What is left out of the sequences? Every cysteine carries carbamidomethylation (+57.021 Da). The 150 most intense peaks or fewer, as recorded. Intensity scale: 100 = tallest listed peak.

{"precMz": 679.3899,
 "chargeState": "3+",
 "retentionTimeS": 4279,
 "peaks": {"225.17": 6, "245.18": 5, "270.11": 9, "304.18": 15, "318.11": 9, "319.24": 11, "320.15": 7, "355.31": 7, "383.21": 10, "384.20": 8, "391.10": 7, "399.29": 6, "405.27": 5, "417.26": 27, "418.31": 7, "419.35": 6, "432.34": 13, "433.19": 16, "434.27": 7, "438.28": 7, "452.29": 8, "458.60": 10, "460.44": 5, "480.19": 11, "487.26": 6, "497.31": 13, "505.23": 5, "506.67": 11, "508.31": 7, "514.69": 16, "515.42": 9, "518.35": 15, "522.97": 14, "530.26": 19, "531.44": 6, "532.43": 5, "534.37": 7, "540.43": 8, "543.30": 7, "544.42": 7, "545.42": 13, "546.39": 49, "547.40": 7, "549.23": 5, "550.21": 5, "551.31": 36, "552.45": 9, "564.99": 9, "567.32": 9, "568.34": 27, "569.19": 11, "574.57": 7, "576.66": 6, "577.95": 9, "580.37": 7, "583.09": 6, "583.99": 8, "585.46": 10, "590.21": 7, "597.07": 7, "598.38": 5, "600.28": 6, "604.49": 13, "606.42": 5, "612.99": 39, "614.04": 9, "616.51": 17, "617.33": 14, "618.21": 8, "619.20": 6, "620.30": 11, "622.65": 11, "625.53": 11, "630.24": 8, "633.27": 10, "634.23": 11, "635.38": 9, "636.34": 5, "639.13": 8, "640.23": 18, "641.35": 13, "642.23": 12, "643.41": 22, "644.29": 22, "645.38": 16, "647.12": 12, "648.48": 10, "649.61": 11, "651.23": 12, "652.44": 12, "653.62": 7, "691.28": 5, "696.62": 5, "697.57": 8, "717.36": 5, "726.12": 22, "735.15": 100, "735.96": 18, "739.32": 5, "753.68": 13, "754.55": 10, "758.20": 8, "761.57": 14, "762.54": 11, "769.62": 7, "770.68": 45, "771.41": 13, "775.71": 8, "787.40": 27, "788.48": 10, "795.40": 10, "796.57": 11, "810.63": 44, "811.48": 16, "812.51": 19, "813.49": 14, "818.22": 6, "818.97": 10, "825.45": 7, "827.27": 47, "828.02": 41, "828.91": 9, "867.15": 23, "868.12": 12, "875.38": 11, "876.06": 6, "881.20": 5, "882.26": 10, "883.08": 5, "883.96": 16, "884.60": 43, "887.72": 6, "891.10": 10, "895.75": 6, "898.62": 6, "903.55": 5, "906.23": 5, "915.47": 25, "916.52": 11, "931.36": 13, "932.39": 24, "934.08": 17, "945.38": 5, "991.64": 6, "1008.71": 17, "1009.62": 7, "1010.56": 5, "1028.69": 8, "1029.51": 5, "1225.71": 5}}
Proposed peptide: GLVLNAPFPVLQEQLIER
Posterior probability: 0.99
Elemental formula: C94H154N24O26 | Theoretical neutral mass: 2035.1466 Da | Error: +0.6 ppm | Backbone bonds with an ion: 11 of 17 | From protein: Calpain-like cysteine peptidase (TCDM_06949, V5BK17) | Position in protein: 196-213 | Residues whose order the peaks leave open: G1-V3, P7-F8, P9-V10, E13-Q14, E17-R18
Marked peaks: {"735.15": "y12 2+", "827.27": "y14 2+", "770.68": "y13 2+", "810.63": "b15 2+", "612.99": "y10 2+", "551.31": "b6-NH3", "787.40": "y6", "568.34": "b6", "417.26": "y3", "915.47": "y7", "867.15": "b16 2+", "530.26": "y4", "812.51": "b8", "883.96": "y15 2+", "304.18": "y2", "497.31": "b5", "625.53": "b12 2+", "569.19": "b6 13C", "916.52": "y7 13C", "788.48": "y6 13C", "795.40": "b8-NH3", "383.21": "b4", "270.11": "b3", "552.45": "b6-NH3 13C", "1028.69": "y8", "418.31": "y3 13C", "531.44": "y4 13C", "1029.51": "y8 13C"}

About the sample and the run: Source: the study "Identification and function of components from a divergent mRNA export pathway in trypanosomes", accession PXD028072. This one is from Trypanosoma cruzi Dm28c. Conditions of this sample: strain: Dm28c; treatment: pull-down bait TcSub2. Digestion: trypsin. The instrument was LTQ Orbitrap XL ETD. Low-resolution MS/MS; allow 0.5 m/z on fragment masses.